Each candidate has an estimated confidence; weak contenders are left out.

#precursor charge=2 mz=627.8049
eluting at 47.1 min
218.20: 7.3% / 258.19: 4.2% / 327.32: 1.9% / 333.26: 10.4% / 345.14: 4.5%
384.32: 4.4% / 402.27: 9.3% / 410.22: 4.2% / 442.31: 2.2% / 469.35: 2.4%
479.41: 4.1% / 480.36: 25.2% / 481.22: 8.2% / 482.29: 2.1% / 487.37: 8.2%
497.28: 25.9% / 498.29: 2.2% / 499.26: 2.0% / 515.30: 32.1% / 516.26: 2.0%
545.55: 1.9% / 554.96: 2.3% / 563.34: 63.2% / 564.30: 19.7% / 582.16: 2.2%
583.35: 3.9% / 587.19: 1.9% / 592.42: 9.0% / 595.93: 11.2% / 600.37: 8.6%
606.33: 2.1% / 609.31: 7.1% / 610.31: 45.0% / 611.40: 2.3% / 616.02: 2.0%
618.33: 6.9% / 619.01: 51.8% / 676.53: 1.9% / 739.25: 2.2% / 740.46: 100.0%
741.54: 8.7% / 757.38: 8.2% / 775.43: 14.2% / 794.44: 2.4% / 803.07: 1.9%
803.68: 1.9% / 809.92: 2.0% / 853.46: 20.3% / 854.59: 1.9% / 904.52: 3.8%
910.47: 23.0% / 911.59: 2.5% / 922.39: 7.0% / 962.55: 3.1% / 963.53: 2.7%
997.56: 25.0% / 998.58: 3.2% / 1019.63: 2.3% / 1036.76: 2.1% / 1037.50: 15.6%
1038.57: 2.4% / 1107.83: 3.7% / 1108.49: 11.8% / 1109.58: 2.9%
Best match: AGESGILFM[+15.9949]DAK, probability 0.99
Modifications: oxidation on M9
Monoisotopic mass: 1253.5962 Da
Error: -0.8 ppm
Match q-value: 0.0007
From protein: Ferritin (DW011_06335, A0A0P0ESW6)
Residues: 143-154
Measured neutral mass: 1253.595 Da
Order not fixed by the main ion series: G2-E3, L7-F8
Explained peaks: y2 (218.20), y3 (333.26), y4 (480.36), y6 (740.46), y7 (853.46), y8 (910.47), y9 (997.56), y11^2+ (592.42), b3 (258.19), b4 (345.14), b5 (402.27), b6 (515.30), b8 (775.43), b9 (922.39), b10 (1037.50), b11 (1108.49), y5-H2O (609.31), b5-H2O (384.32), b6-H2O (497.28), b8-H2O (757.38), b9-H2O (904.52), b10-H2O (1019.63), a7 (600.37), y5-NH3 or b7-H2O (610.31), prec-H2O^2+ (619.01), y4 M+1 (481.22), b6-H2O M+1 (498.29), b6 M+1 (516.26), y6 M+1 (741.54), y7 M+1 (854.59), y8 M+1 (911.59), y9 M+1 (998.58), b10 M+1 (1038.57)

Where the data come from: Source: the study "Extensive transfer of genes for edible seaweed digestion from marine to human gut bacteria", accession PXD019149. The analysed material came from Bacteroides thetaiotaomicron. The sample was digested using trypsin. Setup: LTQ Orbitrap Classic, CID. MS2 resolution: low (0.5 m/z tolerance).